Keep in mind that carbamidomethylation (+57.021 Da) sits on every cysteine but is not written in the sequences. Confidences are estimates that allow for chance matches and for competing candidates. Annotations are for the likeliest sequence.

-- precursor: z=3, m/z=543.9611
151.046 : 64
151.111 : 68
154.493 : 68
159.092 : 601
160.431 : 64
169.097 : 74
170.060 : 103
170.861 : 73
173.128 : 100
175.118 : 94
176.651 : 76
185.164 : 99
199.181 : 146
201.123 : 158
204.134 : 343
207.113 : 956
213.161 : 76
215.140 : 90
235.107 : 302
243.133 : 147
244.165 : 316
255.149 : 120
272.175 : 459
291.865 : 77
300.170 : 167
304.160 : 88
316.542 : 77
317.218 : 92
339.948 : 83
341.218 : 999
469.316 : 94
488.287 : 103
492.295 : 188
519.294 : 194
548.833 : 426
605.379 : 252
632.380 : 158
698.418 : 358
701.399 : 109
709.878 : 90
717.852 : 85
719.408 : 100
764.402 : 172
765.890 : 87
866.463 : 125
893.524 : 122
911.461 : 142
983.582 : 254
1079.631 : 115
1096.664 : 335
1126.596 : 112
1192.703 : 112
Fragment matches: y2 = 244.165, y3 = 341.218, y4 = 488.287, y6 = 764.402, y7 = 911.461, b5 = 519.294, b6 = 632.380, b7 = 719.408, b8 = 866.463, b2-NH3 = 169.097, b7-H2O = 701.399
Possible sequences:
  KGVFSISFEFFPPK: high, 99%
Molecular formula: C82H116N16O19
Calculated mass: 1628.8603 Da
Mass error: +0.7 ppm
Matched intensity: 25%
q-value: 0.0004
Protein: 5,10-methylenetetrahydrofolate reductase (metF, O67422)

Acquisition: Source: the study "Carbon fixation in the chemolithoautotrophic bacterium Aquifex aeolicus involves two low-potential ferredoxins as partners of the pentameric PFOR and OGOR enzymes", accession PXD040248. The material is from Aquifex aeolicus. Sample conditions: strain: VF5; material: cells; medium: SME mineral medium with H2/CO2 and thiosulfate; time: late exponential phase; extract: soluble fraction. The sample was digested using trypsin. Setup: Q Exactive, HCD.